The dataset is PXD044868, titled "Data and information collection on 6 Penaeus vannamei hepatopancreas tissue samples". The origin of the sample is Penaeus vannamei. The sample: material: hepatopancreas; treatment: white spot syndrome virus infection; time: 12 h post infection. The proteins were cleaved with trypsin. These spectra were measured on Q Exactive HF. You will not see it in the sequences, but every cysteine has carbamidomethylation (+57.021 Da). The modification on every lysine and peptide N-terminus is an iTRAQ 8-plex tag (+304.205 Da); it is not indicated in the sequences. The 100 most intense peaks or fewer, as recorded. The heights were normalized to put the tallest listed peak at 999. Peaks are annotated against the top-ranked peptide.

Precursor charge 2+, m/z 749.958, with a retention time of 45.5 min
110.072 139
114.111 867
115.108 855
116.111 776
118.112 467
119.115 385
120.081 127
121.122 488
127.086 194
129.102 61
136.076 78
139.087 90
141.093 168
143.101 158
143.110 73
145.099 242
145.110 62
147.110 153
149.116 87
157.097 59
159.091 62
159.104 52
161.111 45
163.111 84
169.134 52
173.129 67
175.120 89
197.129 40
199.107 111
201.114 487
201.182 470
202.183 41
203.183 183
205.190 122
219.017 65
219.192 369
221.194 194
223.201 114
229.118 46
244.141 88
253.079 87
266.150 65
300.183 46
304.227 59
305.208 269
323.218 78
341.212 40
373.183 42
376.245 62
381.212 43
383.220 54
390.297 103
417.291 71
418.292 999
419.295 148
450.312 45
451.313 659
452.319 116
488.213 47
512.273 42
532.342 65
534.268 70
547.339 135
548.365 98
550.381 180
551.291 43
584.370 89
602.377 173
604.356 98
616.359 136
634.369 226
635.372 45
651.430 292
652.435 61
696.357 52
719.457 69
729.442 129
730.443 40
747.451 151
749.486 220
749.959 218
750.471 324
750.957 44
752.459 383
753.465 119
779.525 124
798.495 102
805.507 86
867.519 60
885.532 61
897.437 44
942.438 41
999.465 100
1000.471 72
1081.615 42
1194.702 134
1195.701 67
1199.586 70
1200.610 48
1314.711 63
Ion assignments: 451.313 [y_1], 752.459 [y_4], 1081.615 [y_7], 418.292 [b_1], 547.339 [b_2], 634.369 [b_3], 747.451 [b_4], 616.359 [b_3-18], 729.442 [b_4-18], 390.297 [a_1], 719.457 [a_4], 749.959 [precursor^2], 114.111 [reporter], 115.108 [reporter], 116.111 [reporter], 118.112 [reporter], 119.115 [reporter], 121.122 [reporter], 419.295 [b_1 13C], 452.319 [y_1 13C], 635.372 [b_3 13C], 730.443 [b_4-18 13C], 753.465 [y_4 13C]
ID: LESIPGFK - 0.95
PTMs: only the fixed ones
Matched intensity: 47%
Backbone bonds with an ion: 5 of 7
Taxon: Penaeus vannamei
Observed mass: 1497.901 Da
Order not shown by the fragments: P5-F7